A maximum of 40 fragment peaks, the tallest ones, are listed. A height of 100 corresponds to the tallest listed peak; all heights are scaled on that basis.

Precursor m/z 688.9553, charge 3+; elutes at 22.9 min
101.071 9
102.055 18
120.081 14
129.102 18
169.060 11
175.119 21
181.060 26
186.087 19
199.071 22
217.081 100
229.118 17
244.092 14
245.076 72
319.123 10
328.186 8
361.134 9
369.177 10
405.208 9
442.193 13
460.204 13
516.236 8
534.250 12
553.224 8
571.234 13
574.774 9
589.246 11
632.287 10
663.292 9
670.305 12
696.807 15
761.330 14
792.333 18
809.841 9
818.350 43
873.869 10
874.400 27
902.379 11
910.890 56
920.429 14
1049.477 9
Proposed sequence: DEGQNEEDVEKEEETER
Certainty: 0.99
Elemental formula: C80H125N23O41
Monoisotopic mass: 2063.8403 Da
Error: +1.8 ppm
Intensity explained: 70%
Organism: Homo sapiens
Precursor neutral mass: 2063.844 Da
What each peak is:
101.071,immonium Q
102.055,immonium E
175.119,y1
186.087,int GQ
217.081,a2
229.118,int VE
244.092,int NE
245.076,b2
405.208,y3
516.236,y4-H2O
534.250,y4
574.774,y9^2+
632.287,y10^2+
663.292,y5
696.807,y11^2+
761.330,y12^2+
792.333,y6
809.841,y13-NH3^2+
818.350,y13^2+
873.869,y14-NH3^2+
902.379,y15-NH3^2+
910.890,y15^2+
920.429,y7
1049.477,y8

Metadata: Sample: Homo sapiens. Sample details: method: strong cation exchange fractionation; extract: strong cation exchange peptide fraction; fraction: SCX fraction 2. Ion dissociation was performed by HCD.